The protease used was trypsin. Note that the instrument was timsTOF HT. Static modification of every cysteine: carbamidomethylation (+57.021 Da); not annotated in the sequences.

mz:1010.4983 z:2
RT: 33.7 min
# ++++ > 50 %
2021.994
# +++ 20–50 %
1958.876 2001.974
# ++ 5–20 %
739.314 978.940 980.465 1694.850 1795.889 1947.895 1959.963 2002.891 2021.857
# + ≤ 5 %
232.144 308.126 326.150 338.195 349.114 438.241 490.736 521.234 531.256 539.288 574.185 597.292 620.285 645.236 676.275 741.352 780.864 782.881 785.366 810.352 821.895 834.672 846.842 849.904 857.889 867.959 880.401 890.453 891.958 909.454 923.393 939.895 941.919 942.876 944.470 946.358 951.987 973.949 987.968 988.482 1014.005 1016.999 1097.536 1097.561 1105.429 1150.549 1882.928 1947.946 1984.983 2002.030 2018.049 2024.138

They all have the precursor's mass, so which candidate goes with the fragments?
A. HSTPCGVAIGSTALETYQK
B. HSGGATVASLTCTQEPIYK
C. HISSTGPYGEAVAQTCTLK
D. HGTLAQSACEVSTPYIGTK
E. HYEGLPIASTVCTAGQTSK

Answer: A, HSTPCGVAIGSTALETYQK. Matched b and y ions by option: 13 for A, 2 for B, 1 for C, 1 for D and 1 for E.

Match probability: 99%
Peak annotations: b3 326.15 | y3 438.24 | b10^2 490.74 | y4 539.29 | b13^2 620.29 | b7 739.31 | b15^2 741.35 | b16-H2O^2 782.88 | b8 810.35 | b10 980.47 | y10 1097.54 | b12-H2O 1150.55 | y16 1694.85 | y17 1795.89 | y18 1882.93